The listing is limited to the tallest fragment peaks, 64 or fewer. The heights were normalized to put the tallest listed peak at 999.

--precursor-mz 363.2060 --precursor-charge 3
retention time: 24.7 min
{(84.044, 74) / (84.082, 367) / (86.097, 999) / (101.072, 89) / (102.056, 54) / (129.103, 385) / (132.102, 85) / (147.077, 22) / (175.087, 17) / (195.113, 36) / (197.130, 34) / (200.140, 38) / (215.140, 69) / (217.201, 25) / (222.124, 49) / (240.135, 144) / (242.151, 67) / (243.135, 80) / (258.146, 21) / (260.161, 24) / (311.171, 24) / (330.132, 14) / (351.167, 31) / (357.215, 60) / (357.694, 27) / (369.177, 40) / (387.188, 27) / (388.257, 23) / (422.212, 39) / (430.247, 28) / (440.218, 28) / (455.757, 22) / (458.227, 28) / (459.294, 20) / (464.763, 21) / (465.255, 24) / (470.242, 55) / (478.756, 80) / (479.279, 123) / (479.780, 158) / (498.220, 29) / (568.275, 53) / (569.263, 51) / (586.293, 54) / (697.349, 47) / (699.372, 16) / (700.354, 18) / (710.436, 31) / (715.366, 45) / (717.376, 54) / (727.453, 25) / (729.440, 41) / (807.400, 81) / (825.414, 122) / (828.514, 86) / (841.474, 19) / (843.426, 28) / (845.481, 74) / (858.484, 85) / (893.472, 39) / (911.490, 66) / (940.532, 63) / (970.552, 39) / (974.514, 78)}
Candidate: LEKEEAKQI (99%)
PTMs: none
Theoretical neutral mass: 1086.5921 Da
Precursor error: +3.7 ppm
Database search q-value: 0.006
Protein: cAMP-dependent protein kinase type I-alpha regulatory subunit (PRKAR1A, P10644)
Position in protein: 57-65
Protein's organism: Homo sapiens
Fragment ions:
84.04 → Imm-E-H2O
84.08 → Imm-K-NH3
86.10 → Imm-L/I
101.07 → Imm-Q
102.06 → Imm-E
132.10 → y1
215.14 → a2
242.15 → y2-H2O
243.14 → b2
260.16 → y2
330.13 → internal EEA
369.18 → internal EKE-H2O
387.19 → internal EKE
388.26 → y3
458.23 → internal KEEA
459.29 → y4
470.24 → b8-NH3++
478.76 → b8++
699.37 → y6-H2O
700.35 → b6
717.38 → y6
845.48 → y7
974.51 → y8

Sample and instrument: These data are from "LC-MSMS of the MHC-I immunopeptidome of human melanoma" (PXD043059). The biological source of the sample is Homo sapiens. Digestion: none; peptides measured without protease treatment. MS instrument: orbitrap.